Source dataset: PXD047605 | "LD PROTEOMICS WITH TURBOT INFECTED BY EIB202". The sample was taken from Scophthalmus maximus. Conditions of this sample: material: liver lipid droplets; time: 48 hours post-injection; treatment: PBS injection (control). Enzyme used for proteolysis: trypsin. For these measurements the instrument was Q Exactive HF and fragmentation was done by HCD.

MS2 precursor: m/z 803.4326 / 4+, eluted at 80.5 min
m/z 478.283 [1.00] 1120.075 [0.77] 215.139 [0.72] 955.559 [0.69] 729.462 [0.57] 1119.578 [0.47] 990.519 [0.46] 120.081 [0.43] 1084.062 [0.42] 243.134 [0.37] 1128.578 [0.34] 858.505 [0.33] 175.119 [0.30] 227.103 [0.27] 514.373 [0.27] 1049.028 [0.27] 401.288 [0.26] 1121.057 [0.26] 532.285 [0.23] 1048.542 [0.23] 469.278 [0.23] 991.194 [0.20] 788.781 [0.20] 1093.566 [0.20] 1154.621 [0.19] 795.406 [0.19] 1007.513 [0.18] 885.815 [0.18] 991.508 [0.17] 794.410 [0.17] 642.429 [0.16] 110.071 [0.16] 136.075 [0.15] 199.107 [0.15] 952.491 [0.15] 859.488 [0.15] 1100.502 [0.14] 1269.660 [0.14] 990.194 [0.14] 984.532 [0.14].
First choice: ELLAEPHLVLDQWFHLDGAAPESQILLR - very likely, 90%
Elemental formula: C148H228N38O42 | Explained intensity: 72% | Backbone bonds with an ion: 10 of 27 | Measured neutral mass: 3209.701 Da | Residues the ladder does not order: E1-L2, L3-E5, P6-L10, D11-A20
Fragment ions: 175.119 [y1] | 401.288 [y3] | 514.373 [y4] | 642.429 [y5] | 729.462 [y6] | 858.505 [y7] | 955.559 [y8] | 478.283 [y8 2+] | 1048.542 [y18 2+] | 885.815 [y23 3+] | 990.194 [y26 3+] | 243.134 [b2] | 1128.578 [b20 2+] | 469.278 [y8-H2O 2+] | 1049.028 [b18-NH3 2+] | 1084.062 [b19-H2O 2+] | 1119.578 [b20-H2O 2+] | 215.139 [a2] | 199.107 [int(EP-CO)] | 227.103 [int(EP)] | 110.071 [immonium H] | 120.081 [immonium F] | 1120.075 [b20-H2O 2+ isotope]